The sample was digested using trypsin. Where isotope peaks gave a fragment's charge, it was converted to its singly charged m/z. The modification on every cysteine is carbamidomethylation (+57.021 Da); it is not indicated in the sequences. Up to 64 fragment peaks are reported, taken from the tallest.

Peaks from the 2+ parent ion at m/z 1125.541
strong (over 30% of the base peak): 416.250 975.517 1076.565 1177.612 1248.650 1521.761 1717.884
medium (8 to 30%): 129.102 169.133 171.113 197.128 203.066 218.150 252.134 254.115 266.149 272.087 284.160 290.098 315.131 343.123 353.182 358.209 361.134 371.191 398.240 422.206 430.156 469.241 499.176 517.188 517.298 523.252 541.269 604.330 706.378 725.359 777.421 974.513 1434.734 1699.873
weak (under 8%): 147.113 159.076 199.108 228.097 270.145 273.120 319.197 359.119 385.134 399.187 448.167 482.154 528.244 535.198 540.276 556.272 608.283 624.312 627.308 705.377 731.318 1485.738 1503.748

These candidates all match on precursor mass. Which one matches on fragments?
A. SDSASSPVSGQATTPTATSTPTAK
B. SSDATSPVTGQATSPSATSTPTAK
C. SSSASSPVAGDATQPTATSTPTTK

A

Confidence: confident
Assignments: y4 = 416.250, internal SPV = 284.160, b3-H2O = 272.087, b4-H2O = 343.123, y6 = 604.330, internal SSPV = 371.191, y10 = 974.513, internal PVSGQ = 469.241, y5 = 517.298, b3 = 290.098, y4-H2O = 398.240, b6-H2O = 517.188, y2 = 218.150, b2 = 203.066, b5-H2O = 430.156, b4 = 361.134, y1-H2O = 129.102, internal PTA-H2O = 252.134, internal SPV-H2O = 266.149, y7 = 705.377, b6 = 535.198, internal PTA = 270.145, internal SGQ = 273.120, y1 = 147.113, b8 = 731.318, b5 = 448.167, y3 = 319.197, internal PVSGQA = 540.276